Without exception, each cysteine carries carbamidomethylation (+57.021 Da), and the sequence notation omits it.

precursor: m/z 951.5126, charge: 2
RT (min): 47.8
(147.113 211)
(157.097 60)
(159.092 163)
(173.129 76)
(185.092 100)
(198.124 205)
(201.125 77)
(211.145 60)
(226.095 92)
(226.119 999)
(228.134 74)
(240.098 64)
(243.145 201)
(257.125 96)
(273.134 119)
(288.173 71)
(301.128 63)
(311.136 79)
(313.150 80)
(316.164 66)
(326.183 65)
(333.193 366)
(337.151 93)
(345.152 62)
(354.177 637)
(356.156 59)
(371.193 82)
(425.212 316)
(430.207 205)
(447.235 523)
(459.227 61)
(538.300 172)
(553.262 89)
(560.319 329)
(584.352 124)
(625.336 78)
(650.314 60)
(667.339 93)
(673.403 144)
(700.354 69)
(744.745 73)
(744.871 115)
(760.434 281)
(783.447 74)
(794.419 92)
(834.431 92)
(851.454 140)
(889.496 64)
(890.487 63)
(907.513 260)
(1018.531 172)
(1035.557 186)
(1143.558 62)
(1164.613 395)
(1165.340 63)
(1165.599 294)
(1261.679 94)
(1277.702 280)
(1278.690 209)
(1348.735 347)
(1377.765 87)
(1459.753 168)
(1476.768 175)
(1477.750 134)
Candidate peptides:
1. LSPQQALEQFSLLNWK (99%)
Modified residues: none
Chemical formula: C88H136N22O25
Precursor error: +3.1 ppm
Cleavages seen: 13 of 15
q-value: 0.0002
Peak identities: 226.12 is internal PQ | 354.18 is internal PQQ | 447.24 is y3 | 1164.61 is y9 | 333.19 is y2 | 1348.74 is y11 | 560.32 is y4 | 425.21 is internal PQQA | 760.43 is y6 | 1277.70 is y10 | 907.51 is y7 | 147.11 is y1 | 198.12 is internal PQ-CO | 430.21 is y3-NH3 | 1035.56 is y8 | 1476.77 is y12 | 538.30 is internal PQQAL | 1018.53 is y8-NH3 | 1459.75 is y12-NH3 | 159.09 is immonium W | 673.40 is y5 | 851.45 is y14²⁺ | 273.13 is internal NW-CO | 185.09 is internal SP | 257.13 is internal QQ | 667.34 is internal PQQALE | 794.42 is y13-NH3²⁺ | 371.19 is internal LEQ | 313.15 is internal SPQ | 625.34 is b6 | 201.13 is b2 | 173.13 is a2 | 228.13 is internal LN | 316.16 is y2-NH3 | 889.50 is y7-H2O | 301.13 is internal NW | 890.49 is y7-NH3 | 157.10 is internal SP-CO

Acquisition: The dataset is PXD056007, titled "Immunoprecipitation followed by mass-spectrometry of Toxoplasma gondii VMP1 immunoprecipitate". Biological source: Toxoplasma gondii RH. Conditions of this sample: strain: RH TIR1; material: tachyzoites grown in human foreskin fibroblasts; genotype: parental (RHTIR1); treatment: no auxin (IAA); time: 48 h post-infection; extract: anti-HA immunoprecipitate. Protease for the digest: trypsin. Note that the data were acquired on Q Exactive HF with HCD fragmentation.